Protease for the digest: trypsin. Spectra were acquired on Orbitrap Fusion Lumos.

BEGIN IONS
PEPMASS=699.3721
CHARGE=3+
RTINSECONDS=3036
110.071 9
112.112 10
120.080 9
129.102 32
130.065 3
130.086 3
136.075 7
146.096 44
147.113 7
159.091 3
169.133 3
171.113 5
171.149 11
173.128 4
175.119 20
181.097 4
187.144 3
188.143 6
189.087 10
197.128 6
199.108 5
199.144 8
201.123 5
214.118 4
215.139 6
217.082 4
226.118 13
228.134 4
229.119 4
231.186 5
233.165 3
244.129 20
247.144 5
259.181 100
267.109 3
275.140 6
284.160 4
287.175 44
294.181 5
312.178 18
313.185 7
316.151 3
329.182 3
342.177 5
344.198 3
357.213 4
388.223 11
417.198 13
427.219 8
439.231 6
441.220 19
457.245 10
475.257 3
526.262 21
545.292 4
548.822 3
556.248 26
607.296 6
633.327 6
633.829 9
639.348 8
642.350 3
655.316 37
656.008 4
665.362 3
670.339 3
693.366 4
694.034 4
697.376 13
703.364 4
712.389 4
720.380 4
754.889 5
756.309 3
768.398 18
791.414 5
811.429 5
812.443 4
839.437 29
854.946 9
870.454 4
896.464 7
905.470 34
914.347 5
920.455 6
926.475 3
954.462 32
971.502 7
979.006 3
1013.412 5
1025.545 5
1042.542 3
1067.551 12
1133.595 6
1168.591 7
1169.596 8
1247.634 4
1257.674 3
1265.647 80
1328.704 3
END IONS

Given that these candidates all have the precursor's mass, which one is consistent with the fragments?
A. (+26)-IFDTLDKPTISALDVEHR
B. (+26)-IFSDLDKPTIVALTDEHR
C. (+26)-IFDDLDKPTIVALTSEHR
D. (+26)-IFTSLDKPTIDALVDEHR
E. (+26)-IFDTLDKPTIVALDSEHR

Answer: D, (+26)-IFTSLDKPTIDALVDEHR. Count of matched b and y ions: 12 for A, 7 for B, 7 for C, 24 for D and 7 for E.

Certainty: high, 85%
Fragment assignments:
110.071: imm. H
112.112: a1
120.080: imm. F
171.113: PT-CO internal
173.128: SL-CO internal
175.119: y1
181.097: PT-H2O internal
187.144: TI-CO internal
189.087: TS internal
197.128: TI-H2O internal
199.108: PT internal
201.123: SL internal
215.139: TI internal
229.119: LD internal
244.129: DK internal
259.181: a2
267.109: EH internal
287.175: b2
312.178: y2
316.151: SLD internal
357.213: LDK internal
388.223: b3
417.198: TSLD internal
427.219: PTID internal
441.220: y3
457.245: b4-H2O
475.257: b4
556.248: y4
633.327: y11 2+
633.829: y11 2+ M+1
655.316: y5
693.366: precursor-H2O 3+
697.376: y12 2+
703.364: b6
712.389: b13-H2O 2+
754.889: y13 2+
768.398: y6
811.429: y14 2+
839.437: y7
854.946: y15 2+
896.464: y16-H2O 2+
905.470: y16 2+
954.462: y8
979.006: y17 2+
1067.551: y9
1168.591: y10
1169.596: y10 M+1
1247.634: y11-H2O
1257.674: b11
1265.647: y11
1328.704: b12